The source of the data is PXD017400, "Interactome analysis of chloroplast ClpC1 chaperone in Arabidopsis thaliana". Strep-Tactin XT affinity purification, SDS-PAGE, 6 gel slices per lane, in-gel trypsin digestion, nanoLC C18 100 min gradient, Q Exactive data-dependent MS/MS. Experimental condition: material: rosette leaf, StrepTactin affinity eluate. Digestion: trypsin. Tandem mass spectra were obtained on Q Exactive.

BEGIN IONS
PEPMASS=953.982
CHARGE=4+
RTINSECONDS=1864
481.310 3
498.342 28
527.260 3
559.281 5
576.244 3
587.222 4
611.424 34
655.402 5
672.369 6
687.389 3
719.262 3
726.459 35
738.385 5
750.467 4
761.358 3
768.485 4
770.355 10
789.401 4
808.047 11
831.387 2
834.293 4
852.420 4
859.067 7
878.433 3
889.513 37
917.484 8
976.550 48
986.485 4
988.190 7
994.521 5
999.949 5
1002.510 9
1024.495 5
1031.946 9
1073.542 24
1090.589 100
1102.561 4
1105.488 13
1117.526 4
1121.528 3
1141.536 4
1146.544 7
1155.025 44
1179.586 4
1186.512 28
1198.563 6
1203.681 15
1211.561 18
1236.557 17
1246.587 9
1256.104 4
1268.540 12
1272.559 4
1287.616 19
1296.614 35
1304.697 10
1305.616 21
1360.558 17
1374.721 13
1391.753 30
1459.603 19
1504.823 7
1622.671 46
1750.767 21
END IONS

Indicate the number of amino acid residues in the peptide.
33 amino acid residues.

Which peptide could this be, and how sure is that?
* C[Carbamidomethyl]TDNLDDPSRADVYKPQLGYISTLNSYDLPILR - 0.90

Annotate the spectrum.
481.31 = y4-NH3, 498.34 = y4, 527.26 = internal-PSRAD, 587.22 = b5-NH3, 611.42 = y5, 672.37 = internal-PQLGYI, 719.26 = b6, 726.46 = y6, 770.36 = b20^3, 808.05 = b21^3, 834.29 = b7, 889.51 = y7, 976.55 = y8, 1073.54 = y9-NH3, 1090.59 = y9, 1155.03 = b20^2, 1203.68 = y10, 1211.56 = b21^2, 1246.59 = b22-NH3^2, 1296.61 = b23-H2O^2, 1304.70 = y11, 1305.62 = b23^2, 1360.56 = b12, 1374.72 = y12-NH3, 1391.75 = y12, 1459.60 = b13, 1504.82 = y13, 1622.67 = b14, 1750.77 = b15

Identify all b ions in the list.
b6, b7, b12, b13, b14, b15, b20, b21 and b23.

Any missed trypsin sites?
Yes, 1: after R10.

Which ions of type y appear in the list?
y4, y5, y6, y7, y8, y9, y10, y11, y12 and y13.